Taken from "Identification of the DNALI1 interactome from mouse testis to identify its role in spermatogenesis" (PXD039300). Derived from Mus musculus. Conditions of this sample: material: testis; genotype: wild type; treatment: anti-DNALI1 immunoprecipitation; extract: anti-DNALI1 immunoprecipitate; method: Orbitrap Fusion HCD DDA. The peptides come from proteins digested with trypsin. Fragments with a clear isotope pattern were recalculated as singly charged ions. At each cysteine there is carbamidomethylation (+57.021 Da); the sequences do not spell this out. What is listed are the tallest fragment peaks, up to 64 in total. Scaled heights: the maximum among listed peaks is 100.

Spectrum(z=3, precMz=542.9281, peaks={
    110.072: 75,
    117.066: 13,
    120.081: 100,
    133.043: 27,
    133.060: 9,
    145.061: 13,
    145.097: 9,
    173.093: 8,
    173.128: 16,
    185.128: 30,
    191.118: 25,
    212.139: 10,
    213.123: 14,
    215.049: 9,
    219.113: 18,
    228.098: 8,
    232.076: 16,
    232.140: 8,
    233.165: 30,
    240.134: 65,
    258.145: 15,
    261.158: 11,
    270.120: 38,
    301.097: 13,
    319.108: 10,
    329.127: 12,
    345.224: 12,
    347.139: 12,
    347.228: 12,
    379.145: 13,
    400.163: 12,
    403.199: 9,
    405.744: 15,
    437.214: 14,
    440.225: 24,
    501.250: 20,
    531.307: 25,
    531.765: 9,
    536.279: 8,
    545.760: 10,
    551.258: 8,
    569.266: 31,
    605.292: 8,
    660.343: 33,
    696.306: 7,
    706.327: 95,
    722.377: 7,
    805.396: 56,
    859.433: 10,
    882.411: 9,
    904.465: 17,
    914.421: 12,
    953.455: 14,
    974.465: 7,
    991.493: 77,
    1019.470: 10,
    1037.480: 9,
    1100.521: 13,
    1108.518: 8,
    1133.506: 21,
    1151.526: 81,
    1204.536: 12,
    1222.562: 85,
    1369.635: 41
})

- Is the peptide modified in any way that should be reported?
  Negative.

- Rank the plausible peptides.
  #1 GSLFACSVVHEGLHN - secure

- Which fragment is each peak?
  110.072,imm(H)
117.066,a2
120.081,imm(F)
133.043,imm(C(cam))
133.060,y1
145.061,b2
191.118,internal FA-CO
219.113,internal FA
232.076,internal AC
233.165,internal LF-CO
240.134,b3-H2O
258.145,b3
261.158,internal LF
270.120,y2
301.097,internal ACS-H2O
319.108,internal ACS
329.127,internal CSV-H2O
347.139,internal CSV
379.145,internal FAC
403.199,y7++
437.214,internal HEGL
440.225,y4
551.258,y5-H2O
569.266,y5
706.327,y6
805.396,y7
904.465,y8
974.465,y9-NH3
991.493,y9
1133.506,y10-H2O
1151.526,y10
1222.562,y11
1369.635,y12

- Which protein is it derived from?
  Ig-like domain-containing protein (Q9D8L4), residues 446 to 460 (not unique: other genes encoding it, 3).

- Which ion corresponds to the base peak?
  m/z 120.081, ion imm(F), the immonium ion of phenylalanine.

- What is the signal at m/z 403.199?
  m/z 403.199, ion y7++, the last 7 residues (VHEGLHN), charge 2+.

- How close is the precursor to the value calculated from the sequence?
  The deviation from the calculated m/z of 542.9280 is +0.3 ppm.